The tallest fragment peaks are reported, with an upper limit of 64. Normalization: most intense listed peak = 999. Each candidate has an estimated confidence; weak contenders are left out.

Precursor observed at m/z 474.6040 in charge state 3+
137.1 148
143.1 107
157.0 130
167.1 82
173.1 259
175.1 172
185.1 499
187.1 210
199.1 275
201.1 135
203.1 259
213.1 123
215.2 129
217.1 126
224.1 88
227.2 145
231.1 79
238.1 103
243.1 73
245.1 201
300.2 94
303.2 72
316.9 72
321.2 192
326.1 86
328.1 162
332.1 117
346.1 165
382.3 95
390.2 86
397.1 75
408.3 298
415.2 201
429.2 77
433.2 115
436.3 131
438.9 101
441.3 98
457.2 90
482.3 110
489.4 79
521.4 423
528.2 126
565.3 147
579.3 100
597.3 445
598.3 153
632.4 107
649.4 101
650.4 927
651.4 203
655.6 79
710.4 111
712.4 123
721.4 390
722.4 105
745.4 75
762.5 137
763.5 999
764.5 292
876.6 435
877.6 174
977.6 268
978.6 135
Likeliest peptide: LSDETLLEISK[+8.0142]R[+10.0083], probability 0.99
Modifications: a heavy SILAC label on K11 and a heavy SILAC label on R12
Formula: C48[13C]12H106N10[15N]6O22
Theoretical neutral mass: 1420.7892 Da
Mass error: +0.7 ppm
Measured neutral mass: 1420.790 Da
Peak assignments:
167.1: y1-H2O
173.1: a2
185.1: y1
201.1: b2
303.2: y2-H2O
321.2: y2
382.3: y6 2+
408.3: y3
438.9: y7 2+
489.4: y8 2+
521.4: y4
528.2: b5-H2O
632.4: y5-H2O
650.4: y5
651.4: y5 13C
745.4: y6-H2O
763.5: y6
764.5: y6 13C
876.6: y7
877.6: y7 13C
977.6: y8
978.6: y8 13C

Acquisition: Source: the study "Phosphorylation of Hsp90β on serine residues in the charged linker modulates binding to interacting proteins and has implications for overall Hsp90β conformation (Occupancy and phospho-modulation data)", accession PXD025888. This sample is of Homo sapiens origin. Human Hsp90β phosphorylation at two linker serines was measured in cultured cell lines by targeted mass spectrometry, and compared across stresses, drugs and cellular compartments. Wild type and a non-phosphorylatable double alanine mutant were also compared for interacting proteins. The data come from Orbitrap Fusion. Fragment m/z values are accurate only to about 0.5.